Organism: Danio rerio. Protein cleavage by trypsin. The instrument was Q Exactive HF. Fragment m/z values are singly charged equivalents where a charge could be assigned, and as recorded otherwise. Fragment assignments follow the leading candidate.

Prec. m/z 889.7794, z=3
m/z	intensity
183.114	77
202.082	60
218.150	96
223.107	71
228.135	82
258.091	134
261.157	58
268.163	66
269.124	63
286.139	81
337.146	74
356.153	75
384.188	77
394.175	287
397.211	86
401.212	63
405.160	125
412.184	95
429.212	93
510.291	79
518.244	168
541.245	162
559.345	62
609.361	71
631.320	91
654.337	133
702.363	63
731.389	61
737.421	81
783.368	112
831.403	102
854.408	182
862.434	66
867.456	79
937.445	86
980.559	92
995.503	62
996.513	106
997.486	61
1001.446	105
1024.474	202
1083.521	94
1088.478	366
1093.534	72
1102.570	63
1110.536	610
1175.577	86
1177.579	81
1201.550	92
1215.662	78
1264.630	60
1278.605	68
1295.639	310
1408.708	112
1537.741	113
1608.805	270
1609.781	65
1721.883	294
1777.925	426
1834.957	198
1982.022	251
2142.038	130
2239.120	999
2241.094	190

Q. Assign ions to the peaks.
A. 218.150 = y2, 559.345 = y5, 731.389 = y7, 996.513 = y9, 1110.536 = y10, 1295.639 = y12, 1408.708 = y13, 1537.741 = y14, 1608.805 = y15, 1721.883 = y16, 1834.957 = y17, 1982.022 = y18, 2142.038 = y19, 2239.120 = y20, 228.135 = b3, 429.212 = b5, 997.486 = b19(2+), 1093.534 = y10-NH3, 1278.605 = y12-NH3, 412.184 = b5-NH3, 401.212 = a5, 202.082 = internal-SN, 258.091 = internal-PC[+57.0215], 405.160 = internal-PC[+57.0215]F, 518.244 = internal-PC[+57.0215]FI, 702.363 = internal-PC[+57.0215]FIIA

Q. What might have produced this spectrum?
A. IGGSNPC[+57.0215]FIIAEIGQNHQGDVEIAK
Match confidence: secure, 99%

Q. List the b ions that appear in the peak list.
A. b3, b5 and b19.

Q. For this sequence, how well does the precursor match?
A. The theoretical m/z is 889.7780, which gives an error of +1.5 ppm.

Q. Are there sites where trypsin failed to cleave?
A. None were missed.